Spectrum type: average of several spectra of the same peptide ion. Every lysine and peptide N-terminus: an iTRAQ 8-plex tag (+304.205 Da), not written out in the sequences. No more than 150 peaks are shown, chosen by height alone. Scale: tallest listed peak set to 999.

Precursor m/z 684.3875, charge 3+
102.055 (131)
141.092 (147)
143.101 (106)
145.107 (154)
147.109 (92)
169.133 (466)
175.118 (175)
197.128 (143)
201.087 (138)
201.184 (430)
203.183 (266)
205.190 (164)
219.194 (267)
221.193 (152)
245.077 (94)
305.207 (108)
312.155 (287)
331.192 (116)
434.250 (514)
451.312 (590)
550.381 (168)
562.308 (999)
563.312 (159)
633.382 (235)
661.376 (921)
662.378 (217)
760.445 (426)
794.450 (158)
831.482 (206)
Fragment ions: {"451.31": "y1+", "550.38": "y2+", "794.45": "y4+", "434.25": "b1+", "562.31": "b2+", "661.38": "b3+", "760.45": "b4+", "831.48": "b5+", "633.38": "a3+", "169.13": "internal-PV-CO", "197.13": "internal-PV", "201.09": "internal-AE", "245.08": "internal-DE", "312.16": "internal-PVD", "102.06": "immonium E", "305.21": "intact tag", "563.31": "b2+ M+1", "662.38": "b3+ M+1"}
Call: EQVVAETPVDEVK
Chance of being right: 0.99
Runners-up: none close
Formula: C76[13C]14H151N21[15N]2O30 | From protein: Polyprotein of EF-Ts, chloroplastic (PETs, Q9SZD6) | Protein positions: 481-493 | Order taken from the database: E6-V9, D10-E11

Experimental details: Sample: Arabidopsis thaliana. Dissociation method: HCD.